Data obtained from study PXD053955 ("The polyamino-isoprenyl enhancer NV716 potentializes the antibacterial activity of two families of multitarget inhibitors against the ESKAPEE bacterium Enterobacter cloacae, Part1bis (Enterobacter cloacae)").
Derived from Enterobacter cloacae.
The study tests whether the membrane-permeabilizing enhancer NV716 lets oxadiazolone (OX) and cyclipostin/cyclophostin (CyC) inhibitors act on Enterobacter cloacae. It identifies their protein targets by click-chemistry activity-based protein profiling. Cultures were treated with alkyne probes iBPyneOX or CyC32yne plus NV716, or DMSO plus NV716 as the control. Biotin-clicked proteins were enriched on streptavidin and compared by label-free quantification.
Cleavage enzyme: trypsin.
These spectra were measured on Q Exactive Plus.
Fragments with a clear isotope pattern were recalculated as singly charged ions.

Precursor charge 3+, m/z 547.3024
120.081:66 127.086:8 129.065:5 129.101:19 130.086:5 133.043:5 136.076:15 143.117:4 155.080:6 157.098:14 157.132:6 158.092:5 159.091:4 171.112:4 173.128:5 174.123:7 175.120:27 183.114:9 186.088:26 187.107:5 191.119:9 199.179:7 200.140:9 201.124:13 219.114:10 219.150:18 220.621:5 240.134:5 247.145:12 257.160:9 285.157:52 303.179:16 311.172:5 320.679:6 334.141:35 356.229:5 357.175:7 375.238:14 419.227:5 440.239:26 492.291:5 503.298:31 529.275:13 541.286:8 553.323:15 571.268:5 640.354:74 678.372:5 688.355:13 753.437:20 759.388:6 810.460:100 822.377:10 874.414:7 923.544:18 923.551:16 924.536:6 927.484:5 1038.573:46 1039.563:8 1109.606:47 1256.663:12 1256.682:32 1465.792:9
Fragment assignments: 120.081 [Imm-F]; 129.065 [int GA]; 129.101 [a2]; 143.117 [int LG-CO]; 157.098 [b2]; 158.092 [y1-NH3]; 171.112 [int LG]; 173.128 [int IS-CO]; 175.120 [y1]; 183.114 [int IS-H2O]; 186.088 [int GQ]; 191.119 [int FA-CO]; 201.124 [int IS]; 219.114 [int FA]; 219.150 [int VF-CO]; 220.621 [y4(2+)]; 247.145 [int VF]; 257.160 [a3]; 285.157 [b3]; 303.179 [y3]; 320.679 [y6(2+)]; 334.141 [int FAD]; 357.175 [int ADLG]; 440.239 [y4]; 553.323 [y5]; 640.354 [y6]; 678.372 [y13(2+)]; 753.437 [y7]; 810.460 [y8]; 923.544 [y9]; 1038.573 [y10]; 1109.606 [y11]; 1256.682 [y12]; 1465.792 [b15]
Candidate sequences:
1) VGQVFADLGISLHGAR (prob. 99%)
Theoretical neutral mass: 1638.8842 Da; Mass error: +0.7 ppm; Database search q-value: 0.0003; Taxon: Enterobacter cloacae; Observed mass: 1638.885 Da